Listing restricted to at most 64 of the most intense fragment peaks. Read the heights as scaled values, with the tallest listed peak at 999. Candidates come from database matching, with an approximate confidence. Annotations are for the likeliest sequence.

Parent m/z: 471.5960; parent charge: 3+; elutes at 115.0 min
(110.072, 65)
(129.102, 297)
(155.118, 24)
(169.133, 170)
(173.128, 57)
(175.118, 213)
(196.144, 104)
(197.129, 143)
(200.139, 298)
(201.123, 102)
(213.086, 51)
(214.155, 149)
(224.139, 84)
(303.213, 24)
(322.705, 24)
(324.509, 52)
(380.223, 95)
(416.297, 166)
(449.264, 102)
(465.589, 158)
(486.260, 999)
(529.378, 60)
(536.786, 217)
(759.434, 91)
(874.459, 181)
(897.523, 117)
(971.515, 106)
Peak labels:
- 175.118: y_1 +R
- 303.213: y_2 +K
- 416.297: y_3 +L
- 529.378: y_4 +L
- 322.705: y_5(2+) +D
- 759.434: y_6 +D
- 380.223: y_6(2+)
- 874.459: y_7 +D
- 971.515: y_8 +P
- 486.260: y_8(2+)
- 536.786: y_9(2+) +T
- 200.139: y_3-NH3(2+)
- 224.139: b_2-H2O
- 214.155: a_2
- 465.589: precursor-H2O(3+)
- 173.128: internal VT-CO
- 201.123: internal VT
- 213.086: internal PD
Interpretation: QLVTPDDDLLKR
Conf.: 0.99
Elemental formula: C61H105N17O21; Calculated monoisotopic mass: 1411.7671 Da; Error: -0.7 ppm; Explained intensity: 74%; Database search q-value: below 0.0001; Measured neutral mass: 1411.766 Da; Residues the ladder does not order: Q1-V3

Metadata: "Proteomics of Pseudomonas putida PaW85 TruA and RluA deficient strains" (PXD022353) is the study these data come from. In terms of species, the sample is from Pseudomonas putida KT2440. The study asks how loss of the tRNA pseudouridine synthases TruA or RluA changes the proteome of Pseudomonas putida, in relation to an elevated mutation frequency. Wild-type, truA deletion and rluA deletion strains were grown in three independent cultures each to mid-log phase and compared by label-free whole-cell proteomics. The sample: strain: PaW85 (KT2440 isogenic); material: whole cells; genotype: rluA deletion; medium: M9 glucose + casamino acids; time: mid-log phase. Digestion: trypsin. Mass spectrometer: LTQ Orbitrap XL.